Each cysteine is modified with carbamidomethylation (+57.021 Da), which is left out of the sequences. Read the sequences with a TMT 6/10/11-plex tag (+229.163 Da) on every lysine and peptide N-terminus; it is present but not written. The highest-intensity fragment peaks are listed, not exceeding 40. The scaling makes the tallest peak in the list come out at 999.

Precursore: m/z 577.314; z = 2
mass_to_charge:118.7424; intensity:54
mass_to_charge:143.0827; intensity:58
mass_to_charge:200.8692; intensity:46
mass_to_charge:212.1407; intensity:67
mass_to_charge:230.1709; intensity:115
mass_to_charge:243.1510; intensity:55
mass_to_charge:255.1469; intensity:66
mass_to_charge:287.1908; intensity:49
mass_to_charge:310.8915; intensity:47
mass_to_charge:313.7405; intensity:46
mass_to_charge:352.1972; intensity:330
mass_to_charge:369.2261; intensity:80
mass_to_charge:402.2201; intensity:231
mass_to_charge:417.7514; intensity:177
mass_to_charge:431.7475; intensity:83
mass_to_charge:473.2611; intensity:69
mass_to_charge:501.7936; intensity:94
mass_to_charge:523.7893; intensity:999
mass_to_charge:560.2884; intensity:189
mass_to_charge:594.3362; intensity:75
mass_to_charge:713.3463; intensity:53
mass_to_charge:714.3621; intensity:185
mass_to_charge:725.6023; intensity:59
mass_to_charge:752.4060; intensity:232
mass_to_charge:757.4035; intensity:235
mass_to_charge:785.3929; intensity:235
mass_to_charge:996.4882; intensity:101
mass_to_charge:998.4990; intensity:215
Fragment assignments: 369.2261 y3 +PPR | 594.3362 y6 +PGA | 752.4060 y8 +AS | 287.1908 b1 +G | 402.2201 b2 +D | 473.2611 b3 +A | 560.2884 b4 +S | 714.3621 b6 +PG | 785.3929 b7 +A | 255.1469 y2-NH3 | 352.1972 y3-NH3 | 757.4035 a7 | 230.1709 cleaved tag
Peptide: GDASPGAPPR (prob. 99%)
PTMs: only the fixed ones | Calculated monoisotopic mass: 1152.6090 Da | Bonds covered: 6 of 9 | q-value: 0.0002 | Protein: Tenascin-X (TNXB, P22105) | Residues: 1667-1676 | Species: Homo sapiens

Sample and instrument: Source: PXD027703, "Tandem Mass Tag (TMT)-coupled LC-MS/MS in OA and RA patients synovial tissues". The sample originates from Homo sapiens. Recorded for this sample: run type: fraction series; material: synovial tissue; mixed groups: rheumatoid arthritis pools and osteoarthritis pools; extract: high pH reversed-phase peptide fraction. Digestion of the proteins employed trypsin. Note that the data were acquired on Q Exactive with HCD fragmentation.